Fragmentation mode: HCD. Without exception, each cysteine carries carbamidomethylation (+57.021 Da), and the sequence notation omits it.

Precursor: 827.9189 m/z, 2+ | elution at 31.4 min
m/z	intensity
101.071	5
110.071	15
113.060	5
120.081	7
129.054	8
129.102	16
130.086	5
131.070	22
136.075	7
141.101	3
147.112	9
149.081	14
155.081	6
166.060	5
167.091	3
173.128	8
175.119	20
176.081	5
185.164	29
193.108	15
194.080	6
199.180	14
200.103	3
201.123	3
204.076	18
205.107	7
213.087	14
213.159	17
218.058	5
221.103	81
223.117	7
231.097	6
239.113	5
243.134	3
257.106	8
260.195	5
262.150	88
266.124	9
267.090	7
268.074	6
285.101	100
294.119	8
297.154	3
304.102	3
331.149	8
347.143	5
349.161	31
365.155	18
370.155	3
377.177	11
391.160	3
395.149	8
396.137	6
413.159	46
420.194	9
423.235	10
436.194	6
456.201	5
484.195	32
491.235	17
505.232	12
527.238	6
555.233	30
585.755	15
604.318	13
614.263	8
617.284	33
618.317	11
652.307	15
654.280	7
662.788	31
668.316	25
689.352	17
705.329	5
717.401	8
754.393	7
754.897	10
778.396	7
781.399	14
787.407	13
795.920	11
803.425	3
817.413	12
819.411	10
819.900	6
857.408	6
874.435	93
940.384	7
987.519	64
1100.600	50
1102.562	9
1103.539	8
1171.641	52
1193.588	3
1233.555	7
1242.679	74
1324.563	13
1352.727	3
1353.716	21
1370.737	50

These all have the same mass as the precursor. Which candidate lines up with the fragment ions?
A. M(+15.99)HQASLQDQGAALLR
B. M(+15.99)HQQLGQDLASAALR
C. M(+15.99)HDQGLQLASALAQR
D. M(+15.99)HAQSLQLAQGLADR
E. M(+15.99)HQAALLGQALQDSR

M(+15.99)HQAALLGQALQDSR, labeled E. b and y ions matched: 8 for A, 7 for B, 4 for C, 6 for D and 20 for E.

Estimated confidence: 99%
Annotated peaks: y1 (175.119), y2 (262.150), y3 (377.177), y4 (505.232), y5 (618.317), y6 (689.352), y7 (817.413), y8 (874.435), y9 (987.519), y10 (1100.600), y11 (1171.641), y12 (1242.679), y13 (1370.737), y14²⁺ (754.393), b2 (285.101), b3 (413.159), b4 (484.195), b5 (555.233), b6 (668.316), b7 (781.399), y8-NH3 (857.408), y13-H2O (1352.727), y13-NH3 (1353.716), b2-CH4SO (221.103), b2-H2O (267.090), b3-CH4SO (349.161), b3-H2O (395.149), b3-NH3 (396.137), b5-CH4SO (491.235), b6-CH4SO (604.318), b7-CH4SO (717.401), a2 (257.106), a4 (456.201), a5 (527.238), precursor-CH4SO²⁺ (795.920), precursor-NH3²⁺ (819.411), int(QA) (200.103), int(HQ) (266.124), Imm-Q (101.071), Imm-H (110.071), y14²⁺+i (754.897)